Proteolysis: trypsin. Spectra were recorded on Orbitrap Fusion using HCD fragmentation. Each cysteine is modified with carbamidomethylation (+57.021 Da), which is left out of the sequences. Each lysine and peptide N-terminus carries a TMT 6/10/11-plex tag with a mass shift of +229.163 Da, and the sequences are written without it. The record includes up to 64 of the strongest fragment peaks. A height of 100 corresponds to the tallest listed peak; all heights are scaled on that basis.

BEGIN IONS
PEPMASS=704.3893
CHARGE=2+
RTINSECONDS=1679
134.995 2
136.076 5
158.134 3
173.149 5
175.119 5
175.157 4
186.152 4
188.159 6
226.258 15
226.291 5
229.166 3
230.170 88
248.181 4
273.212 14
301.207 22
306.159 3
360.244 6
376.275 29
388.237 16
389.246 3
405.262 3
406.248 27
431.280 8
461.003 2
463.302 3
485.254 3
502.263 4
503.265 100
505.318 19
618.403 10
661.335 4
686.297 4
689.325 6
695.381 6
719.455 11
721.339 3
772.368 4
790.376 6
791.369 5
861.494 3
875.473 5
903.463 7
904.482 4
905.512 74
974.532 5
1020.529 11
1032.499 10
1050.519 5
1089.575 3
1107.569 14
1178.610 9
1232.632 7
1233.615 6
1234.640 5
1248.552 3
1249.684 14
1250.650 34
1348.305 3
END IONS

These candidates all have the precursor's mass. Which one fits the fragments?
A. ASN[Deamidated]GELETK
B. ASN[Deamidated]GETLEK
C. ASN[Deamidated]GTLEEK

Answer: B

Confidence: confident
Peak identities: 376.275 is y1+, 505.318 is y2+, 618.403 is y3+, 719.455 is y4+, 905.512 is y6+, 1020.529 is y7+, 1107.569 is y8+, 301.207 is b1+, 388.237 is b2+, 503.265 is b3+, 689.325 is b5+, 790.376 is b6+, 903.463 is b7+, 1032.499 is b8+, 502.263 is y7-NH3++, 1089.575 is y8-H2O+, 485.254 is b3-H2O+, 772.368 is b6-H2O+, 273.212 is a1+, 360.244 is a2+, 661.335 is a5+, 695.381 is parent-H2O++, 230.170 is intact tag